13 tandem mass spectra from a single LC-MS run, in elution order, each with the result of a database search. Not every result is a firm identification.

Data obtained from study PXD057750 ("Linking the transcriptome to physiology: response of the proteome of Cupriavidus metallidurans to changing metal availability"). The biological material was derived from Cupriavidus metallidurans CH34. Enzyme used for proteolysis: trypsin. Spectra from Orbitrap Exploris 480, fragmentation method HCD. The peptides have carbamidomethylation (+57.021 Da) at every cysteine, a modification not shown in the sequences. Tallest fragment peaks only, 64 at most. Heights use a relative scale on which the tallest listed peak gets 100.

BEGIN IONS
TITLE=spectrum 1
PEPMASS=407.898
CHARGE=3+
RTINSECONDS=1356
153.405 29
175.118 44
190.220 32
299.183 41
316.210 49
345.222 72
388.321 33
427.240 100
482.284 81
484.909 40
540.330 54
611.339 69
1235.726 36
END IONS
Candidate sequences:
1. RAAQLAEHGLR (confidence 98%)
Fragment ions: 175.118 = y1; 299.183 = b3; 345.222 = y3; 427.240 = b4; 482.284 = y4; 540.330 = b5

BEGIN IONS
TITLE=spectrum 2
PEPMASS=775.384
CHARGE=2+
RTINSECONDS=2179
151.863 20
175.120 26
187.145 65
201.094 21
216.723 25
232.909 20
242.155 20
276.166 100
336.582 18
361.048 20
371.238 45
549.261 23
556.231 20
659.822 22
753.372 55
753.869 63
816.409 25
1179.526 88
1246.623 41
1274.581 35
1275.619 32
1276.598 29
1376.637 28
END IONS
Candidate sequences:
1. TIRPEQFEGSETR (confidence 85%)
2. other (confidence 15%)
Fragment ions: 175.120 = y1; 187.145 = a2; 276.166 = y2; 371.238 = b3; 549.261 = y5; 1179.526 = y10; 1274.581 = b11

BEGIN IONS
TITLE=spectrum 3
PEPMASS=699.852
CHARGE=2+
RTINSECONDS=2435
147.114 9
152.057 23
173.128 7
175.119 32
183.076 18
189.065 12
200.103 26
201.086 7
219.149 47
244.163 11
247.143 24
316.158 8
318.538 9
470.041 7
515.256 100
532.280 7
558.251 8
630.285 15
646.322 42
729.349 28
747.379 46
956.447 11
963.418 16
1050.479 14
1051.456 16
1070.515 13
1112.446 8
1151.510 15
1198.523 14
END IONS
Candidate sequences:
1. LSQNNIVDPENR (confidence 90%)
Fragment ions: 173.128 = a2; 175.119 = y1; 515.256 = y4; 630.285 = y5; 729.349 = y6; 1070.515 = y9

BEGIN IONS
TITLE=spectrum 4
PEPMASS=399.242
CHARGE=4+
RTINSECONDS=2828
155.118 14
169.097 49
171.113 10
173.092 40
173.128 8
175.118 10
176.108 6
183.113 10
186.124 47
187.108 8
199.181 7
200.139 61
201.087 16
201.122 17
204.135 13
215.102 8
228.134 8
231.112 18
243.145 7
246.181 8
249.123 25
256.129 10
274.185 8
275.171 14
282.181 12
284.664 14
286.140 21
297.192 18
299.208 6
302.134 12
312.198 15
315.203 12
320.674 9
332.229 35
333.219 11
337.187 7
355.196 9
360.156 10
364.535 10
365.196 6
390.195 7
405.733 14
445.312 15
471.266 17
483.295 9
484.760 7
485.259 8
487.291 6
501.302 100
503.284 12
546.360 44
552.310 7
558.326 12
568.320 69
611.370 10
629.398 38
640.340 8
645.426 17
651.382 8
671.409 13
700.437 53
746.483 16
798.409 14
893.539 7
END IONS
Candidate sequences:
1. KSTLGAIIGGKPPQAR (confidence 90%)
Fragment ions: 175.118 = y1; 284.664 = y5(2+); 405.733 = y8(2+); 471.266 = y4; 487.291 = b5; 558.326 = b6; 568.320 = y5; 671.409 = b7
Probable co-eluting peptide: NIGISAHIDAGK (3+), giving 204.135 = y2; 228.134 = b2; 275.171 = y3; 503.284 = y5; 640.340 = y6; 798.409 = y8

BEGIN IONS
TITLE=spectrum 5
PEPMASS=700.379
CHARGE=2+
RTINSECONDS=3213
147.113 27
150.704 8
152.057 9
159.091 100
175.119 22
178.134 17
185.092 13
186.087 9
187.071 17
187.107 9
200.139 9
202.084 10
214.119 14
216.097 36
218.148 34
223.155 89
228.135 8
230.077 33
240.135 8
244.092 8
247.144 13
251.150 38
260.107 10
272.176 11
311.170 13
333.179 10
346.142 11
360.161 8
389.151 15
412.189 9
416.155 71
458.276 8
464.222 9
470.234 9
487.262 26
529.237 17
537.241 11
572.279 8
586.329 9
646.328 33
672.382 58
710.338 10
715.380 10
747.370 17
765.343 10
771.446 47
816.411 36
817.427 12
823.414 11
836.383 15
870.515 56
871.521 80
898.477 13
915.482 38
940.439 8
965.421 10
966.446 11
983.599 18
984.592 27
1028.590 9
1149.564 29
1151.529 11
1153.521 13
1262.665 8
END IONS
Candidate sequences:
1. GTVNLVTEQPVSR (confidence 90%)
Fragment ions: 175.119 = y1; 240.135 = b3-H2O; 458.276 = y4; 586.329 = y5; 715.380 = y6; 816.411 = y7; 898.477 = y8-NH3; 915.482 = y8; 1028.590 = y9

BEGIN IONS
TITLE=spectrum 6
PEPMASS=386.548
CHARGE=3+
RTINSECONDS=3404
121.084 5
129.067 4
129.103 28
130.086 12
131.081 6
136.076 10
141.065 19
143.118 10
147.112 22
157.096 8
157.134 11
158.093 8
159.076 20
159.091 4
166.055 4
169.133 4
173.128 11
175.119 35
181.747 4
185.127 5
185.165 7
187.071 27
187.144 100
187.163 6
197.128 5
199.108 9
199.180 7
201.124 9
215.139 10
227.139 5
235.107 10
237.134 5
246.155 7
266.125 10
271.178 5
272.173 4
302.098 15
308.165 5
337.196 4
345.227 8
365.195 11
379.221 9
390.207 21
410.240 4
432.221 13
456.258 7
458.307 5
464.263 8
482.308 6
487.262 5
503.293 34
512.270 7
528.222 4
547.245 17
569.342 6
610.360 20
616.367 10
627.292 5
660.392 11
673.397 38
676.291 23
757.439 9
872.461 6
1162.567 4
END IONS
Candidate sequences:
1. TLADFGAHVVK (confidence 98%)
Fragment ions: 129.103 = y1-H2O; 130.086 = y1-NH3; 147.112 = y1; 173.128 = y3(2+); 187.144 = a2; 197.128 = b2-H2O; 215.139 = b2; 266.125 = int GAH; 365.195 = int GAHV; 379.221 = y7(2+); 482.308 = y4; 757.439 = y7; 872.461 = y8

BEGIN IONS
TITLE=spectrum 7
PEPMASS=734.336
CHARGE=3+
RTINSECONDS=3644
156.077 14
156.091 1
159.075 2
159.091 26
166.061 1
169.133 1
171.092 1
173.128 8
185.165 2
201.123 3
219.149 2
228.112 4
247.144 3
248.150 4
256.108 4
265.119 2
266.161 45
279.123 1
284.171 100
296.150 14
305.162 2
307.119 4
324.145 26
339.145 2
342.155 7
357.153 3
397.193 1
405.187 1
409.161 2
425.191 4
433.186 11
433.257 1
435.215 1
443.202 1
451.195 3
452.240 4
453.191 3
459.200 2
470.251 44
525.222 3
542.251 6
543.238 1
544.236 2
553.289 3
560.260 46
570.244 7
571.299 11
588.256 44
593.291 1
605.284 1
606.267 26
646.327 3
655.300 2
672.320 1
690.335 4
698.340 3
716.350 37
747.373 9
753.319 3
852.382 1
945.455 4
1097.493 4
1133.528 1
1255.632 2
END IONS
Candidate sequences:
1. TVSATAVCWQGSTVCSSGNTK (confidence 55%)
2. other (confidence 45%)
Fragment ions: 159.091 = immonium W; 173.128 = a2; 201.123 = b2; 593.291 = y6; 753.319 = y7; 852.382 = y8; 1097.493 = y11

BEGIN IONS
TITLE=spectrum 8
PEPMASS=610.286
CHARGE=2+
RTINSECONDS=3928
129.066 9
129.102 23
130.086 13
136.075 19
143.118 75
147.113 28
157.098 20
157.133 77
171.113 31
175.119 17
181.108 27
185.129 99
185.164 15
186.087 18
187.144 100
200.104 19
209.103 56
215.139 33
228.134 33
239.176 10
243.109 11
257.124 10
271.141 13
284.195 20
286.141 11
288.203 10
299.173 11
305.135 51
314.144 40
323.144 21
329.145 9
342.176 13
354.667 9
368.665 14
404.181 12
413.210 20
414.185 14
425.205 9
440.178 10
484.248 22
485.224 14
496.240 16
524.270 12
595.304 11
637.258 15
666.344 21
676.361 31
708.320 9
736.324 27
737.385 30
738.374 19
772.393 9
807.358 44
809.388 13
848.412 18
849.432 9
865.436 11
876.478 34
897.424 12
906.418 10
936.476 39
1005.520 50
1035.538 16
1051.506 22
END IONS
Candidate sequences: unidentified
Some peaks fit a peptide that may have been co-isolated: ALVAQAAADYVK (2+), giving 147.113 = y1; 185.129 = b2; 284.195 = b3; 524.270 = y4; 595.304 = y5; 666.344 = y6; 737.385 = y7; 865.436 = y8; 936.476 = y9

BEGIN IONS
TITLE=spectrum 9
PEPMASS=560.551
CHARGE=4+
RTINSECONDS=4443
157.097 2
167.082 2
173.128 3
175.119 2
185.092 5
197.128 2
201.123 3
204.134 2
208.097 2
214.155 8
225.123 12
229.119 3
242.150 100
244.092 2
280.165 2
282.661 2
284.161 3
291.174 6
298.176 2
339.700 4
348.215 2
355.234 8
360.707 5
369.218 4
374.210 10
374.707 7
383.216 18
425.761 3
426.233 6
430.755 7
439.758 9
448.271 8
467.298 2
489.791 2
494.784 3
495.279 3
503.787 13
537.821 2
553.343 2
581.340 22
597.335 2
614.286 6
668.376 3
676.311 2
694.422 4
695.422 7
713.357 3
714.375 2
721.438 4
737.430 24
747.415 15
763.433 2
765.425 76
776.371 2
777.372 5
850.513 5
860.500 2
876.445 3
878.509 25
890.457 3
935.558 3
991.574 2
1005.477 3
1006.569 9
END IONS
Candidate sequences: no peptide assigned

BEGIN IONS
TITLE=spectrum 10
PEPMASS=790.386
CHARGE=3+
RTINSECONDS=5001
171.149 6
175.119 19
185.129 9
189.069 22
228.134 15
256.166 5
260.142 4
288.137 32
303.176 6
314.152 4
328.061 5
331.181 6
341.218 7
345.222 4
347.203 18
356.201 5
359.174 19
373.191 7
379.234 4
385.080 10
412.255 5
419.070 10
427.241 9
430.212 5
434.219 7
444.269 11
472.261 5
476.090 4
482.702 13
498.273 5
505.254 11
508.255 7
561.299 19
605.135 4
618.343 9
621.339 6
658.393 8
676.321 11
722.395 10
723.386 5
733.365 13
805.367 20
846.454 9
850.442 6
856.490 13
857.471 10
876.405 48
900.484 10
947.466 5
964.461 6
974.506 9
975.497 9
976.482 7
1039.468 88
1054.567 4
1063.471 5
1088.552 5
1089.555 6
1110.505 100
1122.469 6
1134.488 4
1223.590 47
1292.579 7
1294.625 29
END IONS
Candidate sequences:
1. GTPGALHEDEDVALNQTLSM(+15.99)VR (confidence 90%)
Fragment ions: 175.119 = y1; 228.134 = a3; 508.255 = y4; 621.339 = y5; 658.393 = y6-CH4SO; 850.442 = y7; 900.484 = y8-CH4SO; 947.466 = y8-NH3; 1039.468 = b20-H2O(2+); 1122.469 = b11; 1292.579 = b13

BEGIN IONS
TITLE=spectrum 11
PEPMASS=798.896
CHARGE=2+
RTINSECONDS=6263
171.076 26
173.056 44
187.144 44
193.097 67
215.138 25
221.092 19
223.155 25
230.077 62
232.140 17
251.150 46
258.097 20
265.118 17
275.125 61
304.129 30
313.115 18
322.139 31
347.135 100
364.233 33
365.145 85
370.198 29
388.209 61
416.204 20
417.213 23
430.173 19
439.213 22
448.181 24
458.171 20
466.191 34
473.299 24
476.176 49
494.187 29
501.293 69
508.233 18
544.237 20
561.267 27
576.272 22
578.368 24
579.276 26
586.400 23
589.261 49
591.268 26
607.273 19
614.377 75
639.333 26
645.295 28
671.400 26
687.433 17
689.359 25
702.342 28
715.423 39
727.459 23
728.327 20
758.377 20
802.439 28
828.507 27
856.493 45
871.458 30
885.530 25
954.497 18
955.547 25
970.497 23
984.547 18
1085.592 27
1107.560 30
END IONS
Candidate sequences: not identified

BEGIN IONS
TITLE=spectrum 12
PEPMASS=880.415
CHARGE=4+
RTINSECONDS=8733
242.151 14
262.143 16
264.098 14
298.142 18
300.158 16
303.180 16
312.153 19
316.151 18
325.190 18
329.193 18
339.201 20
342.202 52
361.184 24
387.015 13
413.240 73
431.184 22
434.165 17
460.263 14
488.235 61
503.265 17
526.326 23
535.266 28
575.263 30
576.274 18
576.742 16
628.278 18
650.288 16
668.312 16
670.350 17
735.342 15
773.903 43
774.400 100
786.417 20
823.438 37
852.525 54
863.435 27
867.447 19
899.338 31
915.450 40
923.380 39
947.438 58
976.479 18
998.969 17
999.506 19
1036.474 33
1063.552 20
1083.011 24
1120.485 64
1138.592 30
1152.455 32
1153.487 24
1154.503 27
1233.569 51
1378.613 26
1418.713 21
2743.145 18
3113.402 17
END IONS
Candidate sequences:
1. AGHTEAGCDLGTLAGLTPAAVICEIM(+15.99)KDDGTMAR (confidence 60%)
2. other (confidence 40%)
Fragment ions: 535.266 = y5; 576.742 = b12-H2O(2+); 650.288 = y6; 899.338 = b9; 947.438 = y17(2+); 1083.011 = y20(2+); 1152.455 = b12-H2O

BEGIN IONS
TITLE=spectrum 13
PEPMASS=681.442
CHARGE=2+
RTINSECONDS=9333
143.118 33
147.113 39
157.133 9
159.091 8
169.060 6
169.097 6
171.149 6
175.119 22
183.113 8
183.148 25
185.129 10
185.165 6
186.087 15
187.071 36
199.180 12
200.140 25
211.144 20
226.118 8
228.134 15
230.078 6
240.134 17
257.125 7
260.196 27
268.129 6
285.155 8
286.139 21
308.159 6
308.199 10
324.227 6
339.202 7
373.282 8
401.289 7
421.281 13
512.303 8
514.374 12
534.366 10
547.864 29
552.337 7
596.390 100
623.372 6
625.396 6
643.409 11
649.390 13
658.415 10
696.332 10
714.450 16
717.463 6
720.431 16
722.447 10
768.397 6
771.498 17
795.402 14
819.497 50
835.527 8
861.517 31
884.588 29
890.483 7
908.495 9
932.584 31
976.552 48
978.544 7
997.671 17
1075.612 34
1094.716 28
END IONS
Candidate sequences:
1. GIPPLILDAVLIK (confidence 99%)
Fragment ions: 143.118 = a2; 147.113 = y1; 260.196 = y2; 286.139 = int DAV; 308.199 = int IPP; 324.227 = int PLI; 373.282 = y3; 421.281 = int IPPL; 534.366 = int PPLIL; 547.864 = y10(2+); 552.337 = int PLILD; 596.390 = y11(2+); 649.390 = int PPLILD; 658.415 = y6; 771.498 = y7; 819.497 = b8; 884.588 = y8; 997.671 = y9; 1094.716 = y10